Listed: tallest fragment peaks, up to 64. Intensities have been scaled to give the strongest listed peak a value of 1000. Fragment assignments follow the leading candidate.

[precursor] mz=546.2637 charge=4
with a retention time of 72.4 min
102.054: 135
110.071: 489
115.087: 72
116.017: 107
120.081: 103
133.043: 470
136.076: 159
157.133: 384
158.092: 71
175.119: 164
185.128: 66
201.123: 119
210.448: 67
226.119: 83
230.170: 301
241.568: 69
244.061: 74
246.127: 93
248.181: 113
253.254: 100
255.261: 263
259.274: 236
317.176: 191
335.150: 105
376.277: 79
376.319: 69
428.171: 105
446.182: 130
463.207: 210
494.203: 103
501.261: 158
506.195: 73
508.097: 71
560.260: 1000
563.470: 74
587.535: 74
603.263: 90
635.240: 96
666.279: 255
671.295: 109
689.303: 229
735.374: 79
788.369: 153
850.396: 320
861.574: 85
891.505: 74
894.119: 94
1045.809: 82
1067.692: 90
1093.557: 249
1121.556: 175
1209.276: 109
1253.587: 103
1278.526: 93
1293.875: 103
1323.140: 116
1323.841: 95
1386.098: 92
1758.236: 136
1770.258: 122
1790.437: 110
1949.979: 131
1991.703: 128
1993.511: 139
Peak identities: 175.12 y1 | 335.15 y2 | 463.21 y3 | 560.26 y4 | 689.30 y5 | 788.37 y6 | 185.13 b2 | 501.26 b4 | 735.37 b6 | 850.40 b7 | 1121.56 b10 | 158.09 y1-NH3 | 446.18 y3-NH3 | 671.30 y5-H2O | 157.13 a2 | 1093.56 a10 | 102.05 Imm-E | 110.07 Imm-H | 133.04 Imm-C(cam)
Candidate: AIC[Carbamidomethyl]RPHDLSAC[Carbamidomethyl]LVEPQC[Carbamidomethyl]R - firm
Formula: C89H148N30O28S3
Monoisotopic mass: 2181.0241 Da
Precursor mass error: +0.7 ppm
Backbone bonds with an ion: 11 of 17
Protein match: Uncharacterized protein (MGAL_10B054671, A0A8B6E647)
Taxon: Mytilus galloprovincialis

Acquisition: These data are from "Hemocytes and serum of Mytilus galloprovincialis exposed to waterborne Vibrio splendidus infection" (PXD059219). Organism: Mytilus galloprovincialis. Digestion enzyme: trypsin. The experiment used LTQ Orbitrap Elite as its mass spectrometer.